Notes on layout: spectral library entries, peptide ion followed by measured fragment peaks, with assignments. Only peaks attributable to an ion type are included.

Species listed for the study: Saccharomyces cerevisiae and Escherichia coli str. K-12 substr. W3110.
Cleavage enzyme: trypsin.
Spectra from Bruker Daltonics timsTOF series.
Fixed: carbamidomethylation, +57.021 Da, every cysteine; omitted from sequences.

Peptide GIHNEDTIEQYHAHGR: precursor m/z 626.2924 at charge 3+
369.20 | 19 y(3)
422.21 | 11 b(4)
434.71 | 8 y(7)²⁺
440.23 | 25 y(4)
496.18 | 9 int HNED
577.30 | 41 y(5)
663.82 | 13 y(11)²⁺
666.28 | 8 b(6)
740.36 | 41 y(6)
750.30 | 8 b(7)-NH3
754.85 | 6 b(13)²⁺
767.32 | 8 b(7)
776.35 | 14 y(13)-H2O²⁺
785.35 | 34 y(13)²⁺
785.86 | 55 y(13)²⁺ 13C
851.38 | 21 y(7)-NH3
852.42 | 8 a(8)
853.88 | 27 y(14)²⁺
863.40 | 12 b(8)-NH3
868.43 | 23 y(7)
880.42 | 10 b(8)
997.46 | 38 y(8)
1009.46 | 13 b(9)
1326.63 | 11 y(11)
1437.64 | 9 b(12)
1706.76 | 100 y(14)
1876.86 | 60 prec
P(correct): 0.99

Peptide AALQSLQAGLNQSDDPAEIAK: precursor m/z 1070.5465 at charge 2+
331.23 | 30 y(3)
384.22 | 33 b(4)
566.33 | 26 b(6)-H2O
628.37 | 47 y(6)
694.38 | 33 b(7)-H2O
712.40 | 97 b(7)
743.41 | 20 y(7)
783.43 | 100 b(8)
840.46 | 54 b(9)
945.45 | 54 y(9)
953.54 | 23 b(10)
954.54 | 27 b(10) 13C
1187.55 | 36 y(11)
1195.65 | 20 b(12)
1300.63 | 20 y(12)
1357.66 | 56 y(13)
1428.69 | 68 y(14)
1809.85 | 48 b(18)
1884.91 | 41 y(18)
P(correct): 0.99